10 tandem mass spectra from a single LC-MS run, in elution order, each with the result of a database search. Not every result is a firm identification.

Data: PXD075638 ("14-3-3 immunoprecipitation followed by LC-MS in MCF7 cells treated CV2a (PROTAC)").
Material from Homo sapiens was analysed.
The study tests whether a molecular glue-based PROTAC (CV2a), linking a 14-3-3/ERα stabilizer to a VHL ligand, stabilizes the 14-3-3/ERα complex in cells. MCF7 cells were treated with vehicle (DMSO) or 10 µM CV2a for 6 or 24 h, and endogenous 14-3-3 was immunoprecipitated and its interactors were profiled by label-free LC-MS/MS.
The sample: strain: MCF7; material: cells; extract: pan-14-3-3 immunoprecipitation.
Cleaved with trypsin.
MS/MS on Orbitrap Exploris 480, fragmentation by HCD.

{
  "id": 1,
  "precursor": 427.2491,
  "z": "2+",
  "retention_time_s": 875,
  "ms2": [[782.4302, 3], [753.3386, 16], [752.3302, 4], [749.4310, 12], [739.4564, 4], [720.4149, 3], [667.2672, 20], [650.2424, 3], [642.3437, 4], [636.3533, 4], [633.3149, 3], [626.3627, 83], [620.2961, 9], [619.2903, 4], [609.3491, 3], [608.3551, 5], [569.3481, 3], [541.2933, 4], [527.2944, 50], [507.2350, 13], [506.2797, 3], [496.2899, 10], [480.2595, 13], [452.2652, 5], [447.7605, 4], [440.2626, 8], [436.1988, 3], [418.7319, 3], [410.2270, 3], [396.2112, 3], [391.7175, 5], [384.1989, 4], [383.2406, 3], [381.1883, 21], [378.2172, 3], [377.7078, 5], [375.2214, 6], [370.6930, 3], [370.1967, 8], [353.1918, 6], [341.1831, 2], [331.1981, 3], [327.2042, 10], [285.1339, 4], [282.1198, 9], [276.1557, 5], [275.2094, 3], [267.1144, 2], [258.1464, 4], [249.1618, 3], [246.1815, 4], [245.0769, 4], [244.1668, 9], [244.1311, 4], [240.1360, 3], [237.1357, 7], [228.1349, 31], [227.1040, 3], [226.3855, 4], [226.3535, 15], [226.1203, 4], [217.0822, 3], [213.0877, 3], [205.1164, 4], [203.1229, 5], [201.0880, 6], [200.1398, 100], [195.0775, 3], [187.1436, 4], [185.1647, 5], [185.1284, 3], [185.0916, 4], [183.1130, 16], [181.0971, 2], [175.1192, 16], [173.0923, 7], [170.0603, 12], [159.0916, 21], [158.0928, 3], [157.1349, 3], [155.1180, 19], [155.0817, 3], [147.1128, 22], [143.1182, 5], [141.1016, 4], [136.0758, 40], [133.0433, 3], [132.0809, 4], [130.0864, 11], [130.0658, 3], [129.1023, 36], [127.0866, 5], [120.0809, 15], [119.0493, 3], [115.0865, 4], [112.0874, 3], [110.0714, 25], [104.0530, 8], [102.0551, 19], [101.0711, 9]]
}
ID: NLVSGHVK, probability 0.99
Mods: none; Molecular formula: C37H64N12O11; Bond coverage: 6 of 7; Residues whose order the peaks leave open: N1-L2
Annotated peaks: 110.0714 (imm(H)), 129.1023 (y1-H2O+), 130.0864 (y1-NH3+), 147.1128 (y1+), 200.1398 (a2+), 226.1203 (internal VSG-H2O), 228.1349 (b2+), 244.1311 (internal VSG), 246.1815 (y2+), 282.1198 (internal SGH), 327.2042 (b3+), 381.1883 (internal VSGH), 383.2406 (y3+), 418.7319 (prec-NH3++), 440.2626 (y4+), 527.2944 (y5+), 608.3551 (y6-H2O+), 626.3627 (y6+)

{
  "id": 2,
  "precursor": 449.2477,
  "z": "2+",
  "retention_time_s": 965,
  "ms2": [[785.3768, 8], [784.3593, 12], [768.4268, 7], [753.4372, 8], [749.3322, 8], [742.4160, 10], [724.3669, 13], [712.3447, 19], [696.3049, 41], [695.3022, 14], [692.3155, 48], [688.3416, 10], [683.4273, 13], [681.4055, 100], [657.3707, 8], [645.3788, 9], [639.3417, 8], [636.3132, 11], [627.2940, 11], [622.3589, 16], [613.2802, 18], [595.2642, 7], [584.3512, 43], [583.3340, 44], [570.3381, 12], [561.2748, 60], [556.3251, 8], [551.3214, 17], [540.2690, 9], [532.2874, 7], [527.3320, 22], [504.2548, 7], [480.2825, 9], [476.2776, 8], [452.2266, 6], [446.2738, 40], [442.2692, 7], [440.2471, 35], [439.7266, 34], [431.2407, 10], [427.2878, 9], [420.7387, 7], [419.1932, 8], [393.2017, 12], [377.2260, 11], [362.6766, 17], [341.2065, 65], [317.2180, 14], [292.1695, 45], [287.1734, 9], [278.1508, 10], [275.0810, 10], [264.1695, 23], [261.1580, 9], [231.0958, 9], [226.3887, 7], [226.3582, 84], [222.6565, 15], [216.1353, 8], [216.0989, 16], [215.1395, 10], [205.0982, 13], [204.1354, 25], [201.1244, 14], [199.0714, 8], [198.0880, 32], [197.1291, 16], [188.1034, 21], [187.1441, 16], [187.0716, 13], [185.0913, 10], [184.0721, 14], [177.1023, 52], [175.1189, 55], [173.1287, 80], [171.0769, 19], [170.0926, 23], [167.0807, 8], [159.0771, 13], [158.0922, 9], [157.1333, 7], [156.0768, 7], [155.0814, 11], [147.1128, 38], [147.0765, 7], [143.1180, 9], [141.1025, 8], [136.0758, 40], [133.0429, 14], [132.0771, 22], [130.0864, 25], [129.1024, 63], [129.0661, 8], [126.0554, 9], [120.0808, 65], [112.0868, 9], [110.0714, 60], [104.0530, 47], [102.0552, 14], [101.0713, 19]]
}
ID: GSGLHGTLR, probability 0.65 or something else, probability 0.35
Annotated peaks: 110.0714 (imm(H)), 112.0868 (imm(R-NH3)), 158.0922 (y1-NH3+), 175.1189 (y1+), 184.0721 (b3-H2O+), 292.1695 (y5++), 377.2260 (y7++), 420.7387 (y8++), 440.2471 (prec-H2O++), 446.2738 (y4+), 452.2266 (b5+), 583.3340 (y5+), 753.4372 (y7+)

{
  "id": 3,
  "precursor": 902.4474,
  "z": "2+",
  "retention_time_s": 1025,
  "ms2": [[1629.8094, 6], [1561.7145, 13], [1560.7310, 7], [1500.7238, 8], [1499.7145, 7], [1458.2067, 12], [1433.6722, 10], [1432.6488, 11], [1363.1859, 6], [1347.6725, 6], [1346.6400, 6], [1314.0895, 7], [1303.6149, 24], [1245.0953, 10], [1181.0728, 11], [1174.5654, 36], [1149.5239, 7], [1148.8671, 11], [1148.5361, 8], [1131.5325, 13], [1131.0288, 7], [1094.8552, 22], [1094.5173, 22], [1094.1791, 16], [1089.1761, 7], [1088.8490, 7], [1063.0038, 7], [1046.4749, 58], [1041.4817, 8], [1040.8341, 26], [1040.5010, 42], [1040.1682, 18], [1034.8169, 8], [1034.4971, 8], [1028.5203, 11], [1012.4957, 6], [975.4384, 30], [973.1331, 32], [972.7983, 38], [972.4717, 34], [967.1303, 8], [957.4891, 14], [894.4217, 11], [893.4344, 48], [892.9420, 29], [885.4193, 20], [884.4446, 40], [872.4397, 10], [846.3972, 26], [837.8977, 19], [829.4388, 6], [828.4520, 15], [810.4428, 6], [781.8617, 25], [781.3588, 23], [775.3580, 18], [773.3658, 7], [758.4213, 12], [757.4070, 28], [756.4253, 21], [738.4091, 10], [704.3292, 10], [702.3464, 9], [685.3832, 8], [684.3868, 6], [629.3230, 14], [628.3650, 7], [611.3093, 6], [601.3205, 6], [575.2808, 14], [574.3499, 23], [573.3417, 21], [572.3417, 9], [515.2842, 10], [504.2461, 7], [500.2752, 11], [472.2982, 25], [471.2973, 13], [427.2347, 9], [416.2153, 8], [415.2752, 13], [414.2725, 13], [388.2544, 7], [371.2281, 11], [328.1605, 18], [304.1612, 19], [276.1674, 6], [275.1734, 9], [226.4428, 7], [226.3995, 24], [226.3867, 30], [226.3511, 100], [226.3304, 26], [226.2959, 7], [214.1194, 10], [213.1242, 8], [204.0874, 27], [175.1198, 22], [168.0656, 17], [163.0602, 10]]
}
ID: KLEEEKAEAAEAAEER picked at isotope +1, probability 0.99
Mods: none; Molecular formula: C74H123N21O31; Bond coverage: 14 of 15; Residues whose order the peaks leave open: A13-E14
Annotated peaks: 175.1198 (y1+), 304.1612 (y2+), 371.2281 (b3+), 500.2752 (b4+), 504.2461 (y4+), 575.2808 (y5+), 601.3205 (a5+), 611.3093 (b5-H2O+), 629.3230 (b5+), 704.3292 (y6+), 757.4070 (b6+), 775.3580 (y7+), 781.3588 (y14++), 781.8617 (y14++ isotope), 810.4428 (b7-H2O+), 828.4520 (b7+), 837.8977 (y15++), 846.3972 (y8+), 892.9420 (prec-H2O++), 893.4344 (prec-NH3++), 957.4891 (b8+), 975.4384 (y9+), 1028.5203 (b9+), 1046.4749 (y10+), 1174.5654 (y11+), 1303.6149 (y12+), 1432.6488 (y13+), 1499.7145 (b14+), 1500.7238 (b14+ isotope), 1561.7145 (y14+)

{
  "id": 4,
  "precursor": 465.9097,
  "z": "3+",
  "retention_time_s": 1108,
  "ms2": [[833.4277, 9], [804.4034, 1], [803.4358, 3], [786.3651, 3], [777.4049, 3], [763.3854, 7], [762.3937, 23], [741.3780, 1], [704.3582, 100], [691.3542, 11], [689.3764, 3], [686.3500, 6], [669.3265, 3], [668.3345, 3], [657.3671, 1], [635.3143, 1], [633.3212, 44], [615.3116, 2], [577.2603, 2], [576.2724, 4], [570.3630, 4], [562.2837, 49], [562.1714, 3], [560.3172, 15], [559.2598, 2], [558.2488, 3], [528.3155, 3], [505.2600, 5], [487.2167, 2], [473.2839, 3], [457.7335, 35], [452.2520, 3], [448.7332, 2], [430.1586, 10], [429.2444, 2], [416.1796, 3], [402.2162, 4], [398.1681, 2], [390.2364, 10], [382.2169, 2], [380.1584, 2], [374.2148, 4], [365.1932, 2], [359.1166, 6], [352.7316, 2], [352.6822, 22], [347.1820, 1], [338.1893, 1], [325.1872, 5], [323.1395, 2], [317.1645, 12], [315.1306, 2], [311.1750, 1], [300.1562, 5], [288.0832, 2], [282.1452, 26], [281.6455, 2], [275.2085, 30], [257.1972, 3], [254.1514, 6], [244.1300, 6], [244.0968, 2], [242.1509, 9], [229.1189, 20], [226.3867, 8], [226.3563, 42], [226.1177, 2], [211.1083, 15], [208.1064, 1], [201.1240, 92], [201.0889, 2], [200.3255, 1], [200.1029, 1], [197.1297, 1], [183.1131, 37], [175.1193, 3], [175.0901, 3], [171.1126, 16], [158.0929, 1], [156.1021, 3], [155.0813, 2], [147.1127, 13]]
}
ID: GPQKFQFDGDKK picked at isotope +1, probability 0.25 or something else, probability 0.75
Annotated peaks: 147.1127 (y1+), 155.0813 (b2+), 257.1972 (y2-H2O+), 275.2085 (y2+), 281.6455 (y5++), 282.1452 (y5++ isotope), 390.2364 (y3+), 429.2444 (y4-H2O+), 562.2837 (y5+), 669.3265 (b6-NH3+), 833.4277 (b7+)

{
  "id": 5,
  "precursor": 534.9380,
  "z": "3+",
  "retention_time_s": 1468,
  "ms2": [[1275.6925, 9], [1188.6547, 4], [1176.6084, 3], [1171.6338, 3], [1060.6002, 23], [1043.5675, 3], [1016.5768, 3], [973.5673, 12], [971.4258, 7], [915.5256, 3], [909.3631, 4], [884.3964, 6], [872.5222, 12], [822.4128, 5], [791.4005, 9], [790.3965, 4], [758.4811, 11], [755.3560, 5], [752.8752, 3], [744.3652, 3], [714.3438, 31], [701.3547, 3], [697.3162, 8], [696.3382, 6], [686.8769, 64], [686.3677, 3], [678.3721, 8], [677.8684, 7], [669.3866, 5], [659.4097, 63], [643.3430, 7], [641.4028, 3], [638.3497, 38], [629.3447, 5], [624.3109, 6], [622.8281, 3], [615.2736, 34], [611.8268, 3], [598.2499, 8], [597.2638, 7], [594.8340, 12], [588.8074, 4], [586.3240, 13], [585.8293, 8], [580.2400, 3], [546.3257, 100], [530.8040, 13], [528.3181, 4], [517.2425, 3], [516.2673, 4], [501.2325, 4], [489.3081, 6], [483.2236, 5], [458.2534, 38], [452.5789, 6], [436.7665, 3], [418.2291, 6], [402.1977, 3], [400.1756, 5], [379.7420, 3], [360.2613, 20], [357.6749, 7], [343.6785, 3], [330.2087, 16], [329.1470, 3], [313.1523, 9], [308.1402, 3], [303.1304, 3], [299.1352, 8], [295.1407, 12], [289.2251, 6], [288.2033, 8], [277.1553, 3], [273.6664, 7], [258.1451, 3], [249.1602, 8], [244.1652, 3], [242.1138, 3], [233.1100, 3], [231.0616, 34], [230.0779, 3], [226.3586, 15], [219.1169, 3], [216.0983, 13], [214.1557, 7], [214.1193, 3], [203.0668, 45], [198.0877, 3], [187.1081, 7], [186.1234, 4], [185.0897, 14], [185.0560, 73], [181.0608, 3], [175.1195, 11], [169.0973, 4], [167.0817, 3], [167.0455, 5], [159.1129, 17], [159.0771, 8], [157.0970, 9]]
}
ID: DDPSQSTNVLGEAK(me)K, probability 0.80 or DDPSQSTNVLGEAKK(me), probability 0.10
Annotated peaks (first sequence): 186.1234 (internal NV-CO), 198.0877 (internal SQ-H2O), 203.0668 (a2+), 214.1193 (internal NV), 214.1557 (internal AK(me)), 216.0983 (internal SQ), 231.0616 (b2+), 273.6664 (y5++), 289.2251 (y2+), 295.1407 (internal PSQ-H2O), 303.1304 (internal SQS), 313.1523 (internal PSQ), 330.2087 (y6++), 360.2613 (y3+), 379.7420 (y7++), 402.1977 (internal STNV), 436.7665 (y8++), 458.2534 (y13+++), 489.3081 (y4+), 501.2325 (internal PSQST), 528.3181 (y5-H2O+), 530.8040 (y10++), 546.3257 (y5+), 585.8293 (y11-H2O++), 586.3240 (y11-NH3++), 594.8340 (y11++), 615.2736 (internal PSQSTN), 629.3447 (y12-H2O++), 638.3497 (y12++), 641.4028 (y6-H2O+), 659.4097 (y6+), 677.8684 (y13-H2O++), 678.3721 (y13-H2O++ isotope), 686.8769 (y13++), 758.4811 (y7+), 872.5222 (y8+), 973.5673 (y9+), 1043.5675 (y10-NH3+), 1060.6002 (y10+), 1171.6338 (y11-NH3+), 1188.6547 (y11+), 1275.6925 (y12+)

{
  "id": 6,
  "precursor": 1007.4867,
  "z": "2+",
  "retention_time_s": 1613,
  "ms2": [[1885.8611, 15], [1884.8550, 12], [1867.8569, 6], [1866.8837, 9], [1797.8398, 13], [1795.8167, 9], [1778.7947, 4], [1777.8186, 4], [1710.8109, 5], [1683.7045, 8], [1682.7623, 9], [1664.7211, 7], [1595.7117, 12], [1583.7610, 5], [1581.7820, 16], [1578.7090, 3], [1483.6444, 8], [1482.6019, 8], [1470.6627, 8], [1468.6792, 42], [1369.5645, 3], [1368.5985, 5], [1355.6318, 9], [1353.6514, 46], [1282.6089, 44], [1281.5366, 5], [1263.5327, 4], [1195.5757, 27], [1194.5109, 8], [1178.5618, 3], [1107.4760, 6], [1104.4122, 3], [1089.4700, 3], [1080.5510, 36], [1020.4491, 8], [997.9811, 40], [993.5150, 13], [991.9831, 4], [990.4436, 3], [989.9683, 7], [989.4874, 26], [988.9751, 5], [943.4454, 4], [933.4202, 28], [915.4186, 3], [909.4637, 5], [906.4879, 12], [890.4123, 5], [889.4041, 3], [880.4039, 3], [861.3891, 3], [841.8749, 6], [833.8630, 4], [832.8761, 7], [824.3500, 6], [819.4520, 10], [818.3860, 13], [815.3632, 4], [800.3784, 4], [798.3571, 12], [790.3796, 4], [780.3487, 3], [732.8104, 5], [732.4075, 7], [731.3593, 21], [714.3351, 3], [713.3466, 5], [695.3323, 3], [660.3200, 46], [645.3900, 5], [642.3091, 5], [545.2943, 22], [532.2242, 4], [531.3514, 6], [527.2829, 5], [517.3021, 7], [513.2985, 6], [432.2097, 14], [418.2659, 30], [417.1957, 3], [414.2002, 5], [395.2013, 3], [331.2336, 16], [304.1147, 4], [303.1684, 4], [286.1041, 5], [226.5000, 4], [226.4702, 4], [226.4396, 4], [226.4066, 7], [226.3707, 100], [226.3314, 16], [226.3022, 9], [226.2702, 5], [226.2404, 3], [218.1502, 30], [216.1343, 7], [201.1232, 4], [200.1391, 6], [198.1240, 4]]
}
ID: KSSELDASDSSSSSNLSLAK picked at isotope +1, probability 0.99
Mods: none; Molecular formula: C80H137N23O37; Bond coverage: 19 of 19; Residues whose order the peaks leave open: none
Annotated peaks: 198.1240 (b2-H2O+), 200.1391 (y2-H2O+), 201.1232 (y2-NH3+), 216.1343 (b2+), 218.1502 (y2+), 286.1041 (internal SSE-H2O), 303.1684 (b3+), 304.1147 (internal SSE), 331.2336 (y3+), 414.2002 (b4-H2O+), 417.1957 (internal SSEL), 418.2659 (y4+), 432.2097 (b4+), 517.3021 (a5+), 527.2829 (b5-H2O+), 531.3514 (y5+), 545.2943 (b5+), 642.3091 (b6-H2O+), 645.3900 (y6+), 660.3200 (b6+), 713.3466 (b7-H2O+), 714.3351 (b7-NH3+), 731.3593 (b7+), 732.8104 (b15-H2O++), 798.3571 (b16++), 800.3784 (b8-H2O+), 818.3860 (b8+), 819.4520 (y8+), 832.8761 (b17-H2O++), 841.8749 (b17++), 889.4041 (b18-H2O++), 890.4123 (y18-H2O++), 906.4879 (y9+), 915.4186 (b9-H2O+), 933.4202 (b9+), 993.5150 (y10+), 997.9811 (prec-H2O++), 1020.4491 (b10+), 1080.5510 (y11+), 1089.4700 (b11-H2O+), 1107.4760 (b11+), 1178.5618 (y12-NH3+), 1194.5109 (b12+), 1195.5757 (y12+), 1263.5327 (b13-H2O+), 1281.5366 (b13+), 1282.6089 (y13+), 1353.6514 (y14+), 1368.5985 (b14+), 1468.6792 (y15+), 1482.6019 (b15+), 1581.7820 (y16+), 1595.7117 (b16+), 1664.7211 (b17-H2O+), 1682.7623 (b17+), 1710.8109 (y17+), 1777.8186 (b18-H2O+), 1778.7947 (b18-NH3+), 1795.8167 (b18+), 1797.8398 (y18+), 1866.8837 (b19+), 1867.8569 (y19-NH3+), 1884.8550 (y19+), 1885.8611 (y19+ isotope)

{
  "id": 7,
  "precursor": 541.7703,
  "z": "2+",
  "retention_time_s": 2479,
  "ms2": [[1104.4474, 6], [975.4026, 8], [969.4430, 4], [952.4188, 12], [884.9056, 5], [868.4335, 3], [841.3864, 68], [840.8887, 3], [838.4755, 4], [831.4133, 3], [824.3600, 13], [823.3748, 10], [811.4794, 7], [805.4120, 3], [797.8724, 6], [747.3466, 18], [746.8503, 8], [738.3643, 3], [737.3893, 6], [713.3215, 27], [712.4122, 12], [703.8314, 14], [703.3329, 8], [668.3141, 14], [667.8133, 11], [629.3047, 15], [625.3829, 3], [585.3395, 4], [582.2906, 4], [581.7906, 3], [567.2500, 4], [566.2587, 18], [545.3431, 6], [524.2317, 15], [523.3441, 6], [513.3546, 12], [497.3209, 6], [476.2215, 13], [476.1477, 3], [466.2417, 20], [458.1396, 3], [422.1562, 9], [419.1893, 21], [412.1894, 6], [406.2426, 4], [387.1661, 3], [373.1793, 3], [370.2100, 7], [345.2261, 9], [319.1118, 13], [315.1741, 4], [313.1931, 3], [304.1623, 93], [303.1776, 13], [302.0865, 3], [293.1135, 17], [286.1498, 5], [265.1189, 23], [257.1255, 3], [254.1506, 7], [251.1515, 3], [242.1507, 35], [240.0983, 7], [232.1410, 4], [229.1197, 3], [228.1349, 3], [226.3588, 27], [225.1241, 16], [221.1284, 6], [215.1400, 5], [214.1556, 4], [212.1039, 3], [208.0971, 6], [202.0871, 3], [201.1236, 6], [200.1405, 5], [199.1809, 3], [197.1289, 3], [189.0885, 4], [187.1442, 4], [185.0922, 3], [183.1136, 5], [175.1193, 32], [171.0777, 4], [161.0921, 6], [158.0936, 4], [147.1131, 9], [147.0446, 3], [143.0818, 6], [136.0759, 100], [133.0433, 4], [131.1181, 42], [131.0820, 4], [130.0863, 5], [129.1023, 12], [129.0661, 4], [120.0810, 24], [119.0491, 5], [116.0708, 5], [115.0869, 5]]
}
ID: LQQFFN(deam)ER, probability 0.99
Mods: deamidation on N6; Molecular formula: C49H71N13O15; Bond coverage: 7 of 7; Residues whose order the peaks leave open: none
Annotated peaks: 120.0810 (imm(F)), 158.0936 (y1-NH3+), 175.1193 (y1+), 214.1556 (a2+), 225.1241 (b2-NH3+), 242.1507 (b2+), 286.1498 (y2-H2O+), 304.1623 (y2+), 370.2100 (b3+), 412.1894 (y6-H2O++), 419.1893 (y3+), 476.2215 (y7-H2O++), 566.2587 (y4+), 713.3215 (y5+), 823.3748 (y6-H2O+), 824.3600 (y6-NH3+), 841.3864 (y6+), 952.4188 (y7-NH3+), 969.4430 (y7+)

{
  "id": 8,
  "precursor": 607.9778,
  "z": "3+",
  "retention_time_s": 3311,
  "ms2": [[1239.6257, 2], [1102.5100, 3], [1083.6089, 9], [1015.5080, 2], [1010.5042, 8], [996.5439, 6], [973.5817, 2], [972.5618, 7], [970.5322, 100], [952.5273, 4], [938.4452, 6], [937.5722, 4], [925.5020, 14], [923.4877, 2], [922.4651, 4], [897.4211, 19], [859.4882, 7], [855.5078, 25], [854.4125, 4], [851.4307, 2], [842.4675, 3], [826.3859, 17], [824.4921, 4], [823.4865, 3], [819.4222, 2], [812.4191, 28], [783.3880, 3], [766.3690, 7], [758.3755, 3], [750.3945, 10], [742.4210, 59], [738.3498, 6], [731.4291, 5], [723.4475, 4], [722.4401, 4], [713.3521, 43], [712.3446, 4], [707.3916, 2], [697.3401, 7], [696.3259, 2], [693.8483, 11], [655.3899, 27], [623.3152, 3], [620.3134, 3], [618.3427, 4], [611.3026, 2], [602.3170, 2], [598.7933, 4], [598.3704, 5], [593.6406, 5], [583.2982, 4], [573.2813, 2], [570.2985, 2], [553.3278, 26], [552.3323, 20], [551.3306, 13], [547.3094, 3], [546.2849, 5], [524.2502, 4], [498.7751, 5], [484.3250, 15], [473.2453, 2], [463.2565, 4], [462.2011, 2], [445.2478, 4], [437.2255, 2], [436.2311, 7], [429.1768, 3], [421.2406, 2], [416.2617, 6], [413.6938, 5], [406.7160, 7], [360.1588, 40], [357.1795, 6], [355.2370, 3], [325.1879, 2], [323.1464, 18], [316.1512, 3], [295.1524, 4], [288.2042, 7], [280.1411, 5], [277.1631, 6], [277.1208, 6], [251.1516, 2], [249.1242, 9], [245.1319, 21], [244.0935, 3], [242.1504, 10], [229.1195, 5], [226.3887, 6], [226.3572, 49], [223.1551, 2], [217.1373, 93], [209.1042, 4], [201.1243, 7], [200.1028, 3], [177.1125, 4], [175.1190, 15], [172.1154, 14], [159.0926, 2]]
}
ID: (carb)-AAHIFNEALVC(cam)HQIR, probability 0.75 or something else, probability 0.25
Annotated peaks: 175.1190 (y1+), 277.1631 (y4++), 288.2042 (y2+), 295.1524 (a3+), 323.1464 (b3+), 357.1795 (y5++), 406.7160 (y6++), 413.6938 (b7++), 416.2617 (y3+), 436.2311 (b4+), 462.2011 (internal FNEA), 463.2565 (y7++), 498.7751 (y8++), 546.2849 (b10-H2O++), 553.3278 (y4+), 583.2982 (b5+), 620.3134 (y10++), 693.8483 (y11++), 696.3259 (y5-NH3+), 697.3401 (b6+), 713.3521 (y5+), 750.3945 (y12++), 812.4191 (y6+), 826.3859 (b7+), 897.4211 (b8+), 925.5020 (y7+), 996.5439 (y8+), 1010.5042 (b9+), 1239.6257 (y10+)

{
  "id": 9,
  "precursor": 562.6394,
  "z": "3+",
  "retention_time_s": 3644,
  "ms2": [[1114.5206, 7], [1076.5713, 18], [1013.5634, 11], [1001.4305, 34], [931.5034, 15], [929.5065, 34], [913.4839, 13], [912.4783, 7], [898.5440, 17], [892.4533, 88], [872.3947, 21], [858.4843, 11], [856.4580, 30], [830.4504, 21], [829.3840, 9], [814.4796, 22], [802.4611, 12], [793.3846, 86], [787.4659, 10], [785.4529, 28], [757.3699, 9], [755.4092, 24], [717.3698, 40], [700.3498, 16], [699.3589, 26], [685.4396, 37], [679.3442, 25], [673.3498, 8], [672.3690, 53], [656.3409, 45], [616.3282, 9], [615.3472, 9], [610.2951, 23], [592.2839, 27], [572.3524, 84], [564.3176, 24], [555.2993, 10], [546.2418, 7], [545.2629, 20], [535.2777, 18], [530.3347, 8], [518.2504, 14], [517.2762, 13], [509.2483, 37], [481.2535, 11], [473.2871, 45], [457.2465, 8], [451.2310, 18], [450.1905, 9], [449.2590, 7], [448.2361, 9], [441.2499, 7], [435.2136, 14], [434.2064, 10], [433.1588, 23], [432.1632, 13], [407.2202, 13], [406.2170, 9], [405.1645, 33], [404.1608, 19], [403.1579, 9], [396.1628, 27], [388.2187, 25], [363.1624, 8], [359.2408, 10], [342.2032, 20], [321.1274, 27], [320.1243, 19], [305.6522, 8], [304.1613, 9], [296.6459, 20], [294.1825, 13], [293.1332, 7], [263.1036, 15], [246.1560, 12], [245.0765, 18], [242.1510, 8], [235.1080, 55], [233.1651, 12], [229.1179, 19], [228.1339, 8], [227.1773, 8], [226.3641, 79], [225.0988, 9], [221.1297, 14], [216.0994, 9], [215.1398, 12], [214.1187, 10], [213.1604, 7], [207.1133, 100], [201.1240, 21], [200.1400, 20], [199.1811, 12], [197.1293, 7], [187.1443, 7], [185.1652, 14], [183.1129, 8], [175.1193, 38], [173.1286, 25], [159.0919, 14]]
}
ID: SGFRPATLTVTNFFK, probability 0.90
Mods: none; Molecular formula: C79H120N20O21; Bond coverage: 9 of 14; Residues whose order the peaks leave open: S1-R4, P5-A6, F14-K15
Annotated peaks: 221.1297 (y3++), 294.1825 (y2+), 407.2202 (b8-NH3++), 441.2499 (y3+), 448.2361 (b4+), 457.2465 (b9-H2O++), 555.2993 (y4+), 616.3282 (b6+), 656.3409 (y5+), 699.3589 (b7-H2O+), 700.3498 (b7-NH3+), 717.3698 (b7+), 755.4092 (y6+), 802.4611 (a8+), 830.4504 (b8+), 856.4580 (y7+), 913.4839 (b9-H2O+), 931.5034 (b9+)

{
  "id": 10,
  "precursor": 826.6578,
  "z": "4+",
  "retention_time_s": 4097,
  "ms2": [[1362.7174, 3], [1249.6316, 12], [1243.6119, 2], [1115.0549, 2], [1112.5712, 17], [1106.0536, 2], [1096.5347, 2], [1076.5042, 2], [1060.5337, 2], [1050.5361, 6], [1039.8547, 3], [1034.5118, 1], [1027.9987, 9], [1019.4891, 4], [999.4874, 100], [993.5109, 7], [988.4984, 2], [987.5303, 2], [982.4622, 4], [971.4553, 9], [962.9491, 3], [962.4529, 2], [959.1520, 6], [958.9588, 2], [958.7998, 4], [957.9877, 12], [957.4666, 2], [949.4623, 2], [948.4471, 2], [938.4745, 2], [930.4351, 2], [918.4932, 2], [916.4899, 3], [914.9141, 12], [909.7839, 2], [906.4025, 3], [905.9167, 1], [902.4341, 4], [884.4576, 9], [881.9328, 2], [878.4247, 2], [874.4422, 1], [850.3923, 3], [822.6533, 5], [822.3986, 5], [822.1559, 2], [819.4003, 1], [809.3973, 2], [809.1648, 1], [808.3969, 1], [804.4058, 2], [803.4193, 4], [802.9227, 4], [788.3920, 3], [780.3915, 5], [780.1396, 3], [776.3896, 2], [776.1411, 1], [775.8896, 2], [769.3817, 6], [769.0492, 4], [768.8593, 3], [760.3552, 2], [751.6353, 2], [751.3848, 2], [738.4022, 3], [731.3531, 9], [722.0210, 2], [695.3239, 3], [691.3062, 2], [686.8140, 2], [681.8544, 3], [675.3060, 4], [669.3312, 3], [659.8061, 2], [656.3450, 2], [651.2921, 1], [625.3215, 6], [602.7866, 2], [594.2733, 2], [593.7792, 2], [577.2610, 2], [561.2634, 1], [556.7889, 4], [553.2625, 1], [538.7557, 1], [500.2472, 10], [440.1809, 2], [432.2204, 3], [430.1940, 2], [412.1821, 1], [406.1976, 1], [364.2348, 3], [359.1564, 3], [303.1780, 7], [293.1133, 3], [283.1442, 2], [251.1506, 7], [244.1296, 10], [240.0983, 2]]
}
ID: ADN(deam)KFNKEQQNAFYEILHLPNLNEEQR, probability 0.95
Mods: deamidation on N3; Molecular formula: C145H219N41O48; Bond coverage: 24 of 26; Residues whose order the peaks leave open: A1-D2, Q26-R27
Annotated peaks: 244.1296 (internal N(deam)K), 251.1506 (internal LH), 293.1133 (internal YE), 303.1780 (y2+), 359.1564 (internal DN(deam)K), 364.2348 (internal ILH), 406.1976 (internal YEI), 412.1821 (b4-H2O+), 430.1940 (b4+), 432.2204 (y3+), 440.1809 (internal FYE), 500.2472 (y8++), 538.7557 (b9++), 553.2625 (internal FYEI), 556.7889 (y9++), 561.2634 (y4+), 577.2610 (b5+), 593.7792 (b10-H2O++), 594.2733 (b10-NH3++), 602.7866 (b10++), 625.3215 (y10++), 651.2921 (b11-NH3++), 659.8061 (b11++), 675.3060 (y5+), 681.8544 (y11++), 686.8140 (b12-NH3++), 691.3062 (b6+), 695.3239 (b12++), 731.3531 (b18+++), 738.4022 (y12++), 751.3848 (y24++++), 751.6353 (y24++++ isotope), 768.8593 (b13++), 769.0492 (b19+++), 769.3817 (b19+++ isotope), 780.1396 (y25++++), 780.3915 (y25++++ isotope), 788.3920 (y6+), 802.9227 (y13++), 803.4193 (y13++ isotope), 819.4003 (b7+), 822.1559 (prec-H2O++++), 822.3986 (prec-NH3++++), 822.6533 (prec-NH3++++ isotope), 850.3923 (b14++), 884.4576 (y14++), 902.4341 (y7+), 906.4025 (b15-NH3++), 909.7839 (y22+++), 914.9141 (b15++), 930.4351 (b8-H2O+), 948.4471 (b8+), 957.9877 (y15++), 962.4529 (b16-H2O++), 962.9491 (b16-NH3++), 971.4553 (b16++), 982.4622 (y8-NH3+), 993.5109 (y16++), 999.4874 (y8+), 1019.4891 (b17-NH3++), 1027.9987 (b17++), 1039.8547 (y25+++), 1050.5361 (y17++), 1076.5042 (b9+), 1096.5347 (b18++), 1106.0536 (y18-NH3++), 1112.5712 (y9+), 1249.6316 (y10+), 1362.7174 (y11+)